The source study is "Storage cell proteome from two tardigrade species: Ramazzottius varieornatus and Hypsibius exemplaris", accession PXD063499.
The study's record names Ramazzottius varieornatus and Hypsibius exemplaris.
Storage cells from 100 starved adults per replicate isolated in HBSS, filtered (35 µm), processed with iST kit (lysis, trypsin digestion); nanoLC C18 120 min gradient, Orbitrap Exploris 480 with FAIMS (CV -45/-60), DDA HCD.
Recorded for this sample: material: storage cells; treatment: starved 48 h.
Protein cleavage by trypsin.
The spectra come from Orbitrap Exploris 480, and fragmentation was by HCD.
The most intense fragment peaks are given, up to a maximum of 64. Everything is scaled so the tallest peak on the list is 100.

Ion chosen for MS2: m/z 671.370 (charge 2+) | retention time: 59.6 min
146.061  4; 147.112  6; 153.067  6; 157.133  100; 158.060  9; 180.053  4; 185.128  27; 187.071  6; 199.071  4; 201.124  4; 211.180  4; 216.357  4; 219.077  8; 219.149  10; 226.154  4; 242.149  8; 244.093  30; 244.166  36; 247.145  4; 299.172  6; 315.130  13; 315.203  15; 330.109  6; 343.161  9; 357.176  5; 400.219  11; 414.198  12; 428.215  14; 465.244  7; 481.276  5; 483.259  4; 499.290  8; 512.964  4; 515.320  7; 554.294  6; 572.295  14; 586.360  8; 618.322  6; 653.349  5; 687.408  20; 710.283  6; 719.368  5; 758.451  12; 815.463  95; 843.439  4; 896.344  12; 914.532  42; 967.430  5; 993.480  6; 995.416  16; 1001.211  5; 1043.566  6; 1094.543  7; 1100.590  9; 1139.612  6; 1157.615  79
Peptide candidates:
  AIGGEVGATASLAPK (0.99)
Cleavages seen: 12 of 14 | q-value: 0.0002 | Source protein: Large ribosomal subunit protein uL11 (RvY_02609-1, A0A1D1UP18) | Order not shown by the fragments: A1-I2, S11-L12
Ion assignments:
y1	147.112
a2	157.133
b2	185.128
internal-GE	187.071
internal-SL	201.124
y2-H2O	226.154
b3	242.149
internal-GGE	244.093
y2	244.166
b4	299.172
y3	315.203
internal-GGEV	343.161
internal-IGGE	357.176
a5	400.219
b5	428.215
y5	515.320
y6	586.360
y7	687.408
y8	758.451
y9	815.463
y10	914.532
y11	1043.566
y12	1100.590
y13-H2O	1139.612
y13	1157.615